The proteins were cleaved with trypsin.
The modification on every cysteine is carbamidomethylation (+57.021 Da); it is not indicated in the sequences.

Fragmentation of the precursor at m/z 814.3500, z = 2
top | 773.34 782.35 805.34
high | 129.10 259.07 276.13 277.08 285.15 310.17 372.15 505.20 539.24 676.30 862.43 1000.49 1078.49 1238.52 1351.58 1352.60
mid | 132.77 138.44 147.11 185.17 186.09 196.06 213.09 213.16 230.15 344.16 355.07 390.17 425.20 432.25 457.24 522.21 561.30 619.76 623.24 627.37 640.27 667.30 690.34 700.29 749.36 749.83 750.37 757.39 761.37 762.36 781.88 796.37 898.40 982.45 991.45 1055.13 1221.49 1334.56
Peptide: EM(+15.99)ICSETAEEREK
Probability: 99%
Competing matches: none found
Mods: oxidation on M2 | Molecular formula: C63H106N18O28S2 | Mass error: -0.7 ppm | Intensity explained: 57% | Cleavages seen: 11 of 12 | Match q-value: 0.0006
Fragment ions: 782.35 parent-CH4SO++ | 805.34 parent-H2O++ | 277.08 b2+ | 1078.49 y9+ | 1238.52 y10+ | 862.43 y7+ | 129.10 y1-H2O+ | 259.07 b2-H2O+ | 676.30 y11++ | 372.15 b3-H2O+ | 390.17 b3+ | 761.37 y6+ | 619.76 y10++ | 147.11 y1+ | 991.45 y8+ | 690.34 y5+ | 561.30 y4+ | 749.83 y12++ | 667.30 y11-H2O++ | 432.25 y3+ | 1221.49 y10-NH3+ | 213.09 b2-CH4SO+ | 1334.56 y11-NH3+